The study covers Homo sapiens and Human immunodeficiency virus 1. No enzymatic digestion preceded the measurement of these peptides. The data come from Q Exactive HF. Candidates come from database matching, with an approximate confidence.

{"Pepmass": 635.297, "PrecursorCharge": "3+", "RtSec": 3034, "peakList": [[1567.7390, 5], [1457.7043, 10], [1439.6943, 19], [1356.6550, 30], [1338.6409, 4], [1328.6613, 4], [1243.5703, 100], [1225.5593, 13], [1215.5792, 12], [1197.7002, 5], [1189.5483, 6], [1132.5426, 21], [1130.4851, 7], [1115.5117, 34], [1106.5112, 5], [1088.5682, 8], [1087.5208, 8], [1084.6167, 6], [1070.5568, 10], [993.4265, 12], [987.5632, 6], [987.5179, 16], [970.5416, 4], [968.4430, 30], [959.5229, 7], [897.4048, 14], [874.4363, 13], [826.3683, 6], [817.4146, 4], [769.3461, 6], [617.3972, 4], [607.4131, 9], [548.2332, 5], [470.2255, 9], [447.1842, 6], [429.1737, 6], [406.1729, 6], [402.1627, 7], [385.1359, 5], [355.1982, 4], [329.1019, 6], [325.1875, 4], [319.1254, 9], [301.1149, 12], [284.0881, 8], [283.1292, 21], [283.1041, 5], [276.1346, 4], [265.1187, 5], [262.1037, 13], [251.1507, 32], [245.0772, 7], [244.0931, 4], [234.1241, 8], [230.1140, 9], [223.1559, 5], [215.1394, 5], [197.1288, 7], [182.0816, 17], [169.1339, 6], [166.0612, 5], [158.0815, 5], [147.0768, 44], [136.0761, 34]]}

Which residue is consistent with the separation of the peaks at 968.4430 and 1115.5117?
The step is 147.0687; phenylalanine (F) has residue mass 147.0684 and matches it.

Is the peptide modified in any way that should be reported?
No, none.

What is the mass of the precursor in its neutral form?
From (m/z − 1.00728) × 3 we get 1902.869 Da.

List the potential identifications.
#1 LHSMYHGAAFQLTQGDQ: high, 99%

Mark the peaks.
147.0768  y1
262.1037  y2
319.1254  y3
447.1842  y4
548.2332  y5
251.1507  b2
769.3461  b6
826.3683  b7
897.4048  b8
968.4430  b9
1115.5117  b10
1243.5703  b11
1356.6550  b12
1457.7043  b13
244.0931  y2-H2O
245.0772  y2-NH3
301.1149  y3-H2O
429.1737  y4-H2O
1225.5593  b11-H2O
1338.6409  b12-H2O
1439.6943  b13-H2O
1567.7390  b14-H2O
223.1559  a2
1087.5208  a10
1215.5792  a11
1328.6613  a12
197.1288  LT-H2O internal
215.1394  LT internal
230.1140  TQ internal
276.1346  FQ internal
402.1627  TQGD internal
136.0761  immonium Y

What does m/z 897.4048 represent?
You are looking at b8 at m/z 897.4048, which corresponds to the first 8 residues (LHSMYHGA), charge 1+.

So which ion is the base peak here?
The peak at m/z 1243.5703 is assigned to b11, which represents the first 11 residues (LHSMYHGAAFQ), charge 1+.